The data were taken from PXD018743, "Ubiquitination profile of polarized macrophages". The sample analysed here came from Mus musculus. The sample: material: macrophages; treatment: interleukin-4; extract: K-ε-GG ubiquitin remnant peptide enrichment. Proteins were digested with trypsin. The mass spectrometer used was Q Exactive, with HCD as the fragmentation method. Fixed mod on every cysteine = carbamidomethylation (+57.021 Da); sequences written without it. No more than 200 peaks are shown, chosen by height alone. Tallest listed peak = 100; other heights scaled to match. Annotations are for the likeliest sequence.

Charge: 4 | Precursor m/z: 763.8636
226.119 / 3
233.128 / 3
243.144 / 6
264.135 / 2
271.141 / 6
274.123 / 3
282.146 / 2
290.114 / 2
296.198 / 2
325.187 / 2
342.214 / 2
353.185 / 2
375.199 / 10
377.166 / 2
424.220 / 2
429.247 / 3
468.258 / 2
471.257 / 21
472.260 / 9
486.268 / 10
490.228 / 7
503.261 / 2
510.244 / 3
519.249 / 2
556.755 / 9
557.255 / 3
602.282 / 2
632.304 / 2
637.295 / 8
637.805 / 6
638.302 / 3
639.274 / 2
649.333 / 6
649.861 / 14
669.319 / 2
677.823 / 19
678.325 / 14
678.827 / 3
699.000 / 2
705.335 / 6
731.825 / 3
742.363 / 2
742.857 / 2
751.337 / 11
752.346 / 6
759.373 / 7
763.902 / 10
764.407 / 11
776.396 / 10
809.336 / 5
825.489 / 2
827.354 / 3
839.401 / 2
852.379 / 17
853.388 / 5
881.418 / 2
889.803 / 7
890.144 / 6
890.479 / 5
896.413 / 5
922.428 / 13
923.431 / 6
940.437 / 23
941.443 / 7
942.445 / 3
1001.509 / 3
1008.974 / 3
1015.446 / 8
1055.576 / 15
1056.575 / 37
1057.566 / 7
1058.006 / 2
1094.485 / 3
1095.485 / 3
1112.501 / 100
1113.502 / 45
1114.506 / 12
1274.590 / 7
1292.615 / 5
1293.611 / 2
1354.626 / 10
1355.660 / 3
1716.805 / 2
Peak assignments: internal PPS-H2O = 264.135 | internal PPS = 282.146 | b3-H2O = 296.198 | internal VK[+114.0429] = 342.214 | internal PPSA = 353.185 | y3 = 375.199 | internal SVK[+114.0429] = 429.247 | internal GSVK[+114.0429] = 486.268 | y4 = 490.228 | internal K[+114.0429]PY = 503.261 | b10-H2O++ = 510.244 | b10++ = 519.249 | y9++ = 556.755 | y9++ M+1 = 557.255 | b12-H2O++ = 602.282 | y5 = 637.295 | b13-H2O++ = 637.805 | b13-H2O++ M+1 = 638.302 | y10++ = 677.823 | y10++ M+1 = 678.325 | y10++ M+2 = 678.827 | y6 = 751.337 | y6 M+1 = 752.346 | y7 = 852.379 | y7 M+1 = 853.388 | b9-H2O = 922.428 | b9-H2O M+1 = 923.431 | b9 = 940.437 | b9 M+1 = 941.443 | b9 M+2 = 942.445 | y8 = 1015.446 | y9-H2O = 1094.485 | y9-H2O M+1 = 1095.485 | y9 = 1112.501 | y9 M+1 = 1113.502 | y9 M+2 = 1114.506 | b13-H2O = 1274.590 | b13 = 1292.615 | b13 M+1 = 1293.611
Candidate sequences:
* LSLEGDHSTPPSAYGSVK[+114.0429]PYTNFDAER (confidence 90%)
Mods: a diglycine remnant of ubiquitin on K18
Monoisotopic mass: 3051.4210 Da
Share of listed intensity explained: 60%
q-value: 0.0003
Source protein: Annexin A2 (Anxa2, P07356)
Protein's organism: Mus musculus
Residues whose order the peaks leave open: L1-T9, P11-A13, Y14-V17, A25-R27